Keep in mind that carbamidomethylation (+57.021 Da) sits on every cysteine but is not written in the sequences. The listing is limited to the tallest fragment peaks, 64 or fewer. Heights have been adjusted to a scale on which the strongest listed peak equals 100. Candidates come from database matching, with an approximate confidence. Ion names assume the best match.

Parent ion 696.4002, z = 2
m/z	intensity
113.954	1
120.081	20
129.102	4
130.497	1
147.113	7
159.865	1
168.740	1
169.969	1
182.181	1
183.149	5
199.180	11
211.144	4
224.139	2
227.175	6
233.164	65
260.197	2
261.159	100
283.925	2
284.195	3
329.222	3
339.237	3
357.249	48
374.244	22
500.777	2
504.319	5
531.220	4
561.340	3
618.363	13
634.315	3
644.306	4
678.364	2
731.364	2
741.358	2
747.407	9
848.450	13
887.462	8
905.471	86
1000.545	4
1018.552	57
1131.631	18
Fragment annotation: 120.081 immonium F | 129.102 y1-H2O | 147.113 y1 | 183.149 int PL-CO | 199.180 int IL-CO | 211.144 int PL | 227.175 int IL | 233.164 a2 | 260.197 y2 | 261.159 b2 | 284.195 int ILG | 339.237 y3-H2O | 357.249 y3 | 374.244 b3 | 500.777 y10-H2O²⁺ | 504.319 y4 | 561.340 y5 | 618.363 y6 | 747.407 y7 | 848.450 y8 | 887.462 y9-H2O | 905.471 y9 | 1000.545 y10-H2O | 1018.552 y10 | 1131.631 y11
Leading candidate: LFILGTEGGFPLK (high)
Precursor error: -0.1 ppm
Cleavages seen: 11 of 12
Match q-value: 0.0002
Neutral mass: 1390.786 Da
Stretches of unproven order: L1-F2

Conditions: The proteins underwent trypsin digestion. Spectra from Orbitrap Fusion Lumos.